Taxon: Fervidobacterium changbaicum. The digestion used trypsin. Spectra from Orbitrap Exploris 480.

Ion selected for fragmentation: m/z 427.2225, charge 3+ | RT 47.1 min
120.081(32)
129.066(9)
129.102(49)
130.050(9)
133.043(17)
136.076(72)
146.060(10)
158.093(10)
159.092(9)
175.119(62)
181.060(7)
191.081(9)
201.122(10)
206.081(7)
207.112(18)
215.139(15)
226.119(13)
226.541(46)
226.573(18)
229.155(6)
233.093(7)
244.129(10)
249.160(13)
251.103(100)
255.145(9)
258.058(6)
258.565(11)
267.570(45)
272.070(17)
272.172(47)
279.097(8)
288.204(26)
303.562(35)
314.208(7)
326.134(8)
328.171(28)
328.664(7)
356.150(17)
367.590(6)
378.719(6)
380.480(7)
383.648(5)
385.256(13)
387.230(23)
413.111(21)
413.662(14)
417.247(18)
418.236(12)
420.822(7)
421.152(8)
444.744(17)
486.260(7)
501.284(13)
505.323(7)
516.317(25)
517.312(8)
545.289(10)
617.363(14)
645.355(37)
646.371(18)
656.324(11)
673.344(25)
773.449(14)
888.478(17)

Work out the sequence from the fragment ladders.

From precursor m/z 427.2225 and charge 3+, the neutral mass comes to 1278.646 Da.

Here is the y series, read from the C-terminus and starting from water plus a proton (19.018):
y1 175.119: +156.101 = R
y2 288.204: +113.085 = L/I
y3 417.247: +129.043 = E
y4 516.317: +99.070 = V
y5 645.355: +129.038 = E
y6 773.449: +128.094 = K
y7 888.478: +115.029 = D
Last y ion to MH+: 391.17 = an unread stretch

Combined: [gap 391.17]DKEVELR. These steps give only the mass of each gap. Mass does not tell L from I, so L stands for either.

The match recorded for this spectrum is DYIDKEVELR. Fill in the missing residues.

391.17 Da is DYI, whose residues add up to 391.174.
Peptide mass: 1278.646 Da (calculated).

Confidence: high, 99%
Fragment annotation: 136.08 is imm(Y), 158.09 is y1-NH3+, 175.12 is y1+, 251.10 is a2+, 279.10 is b2+, 288.20 is y2+, 378.72 is y6-NH3++, 387.23 is y6++, 417.25 is y3+, 444.74 is y7++, 501.28 is y8++, 516.32 is y4+, 645.36 is y5+, 773.45 is y6+, 888.48 is y7+